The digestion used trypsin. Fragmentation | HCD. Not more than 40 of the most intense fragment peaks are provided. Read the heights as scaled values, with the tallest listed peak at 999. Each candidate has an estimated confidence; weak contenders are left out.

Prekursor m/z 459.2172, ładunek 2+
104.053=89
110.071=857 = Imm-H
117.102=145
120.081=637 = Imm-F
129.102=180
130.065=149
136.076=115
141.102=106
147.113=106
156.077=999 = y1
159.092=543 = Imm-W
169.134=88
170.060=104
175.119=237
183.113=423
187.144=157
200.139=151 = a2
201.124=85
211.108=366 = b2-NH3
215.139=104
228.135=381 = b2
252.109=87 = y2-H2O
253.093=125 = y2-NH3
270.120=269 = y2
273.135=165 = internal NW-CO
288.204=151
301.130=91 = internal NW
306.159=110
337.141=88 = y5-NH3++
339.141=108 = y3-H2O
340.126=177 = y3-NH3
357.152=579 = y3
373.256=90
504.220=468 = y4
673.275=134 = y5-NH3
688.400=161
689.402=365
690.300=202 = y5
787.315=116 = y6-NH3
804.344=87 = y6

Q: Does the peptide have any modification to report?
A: No, nothing to report.

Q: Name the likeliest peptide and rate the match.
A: LNWFSNH
Certainty: 0.99
Lower-ranked matches: n/a

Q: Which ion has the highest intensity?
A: m/z 156.077 is assigned as y1, that is, the last residue (H), charge 1+.

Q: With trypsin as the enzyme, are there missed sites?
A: It has none.

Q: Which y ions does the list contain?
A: y1, y2, y3, y4, y5 and y6.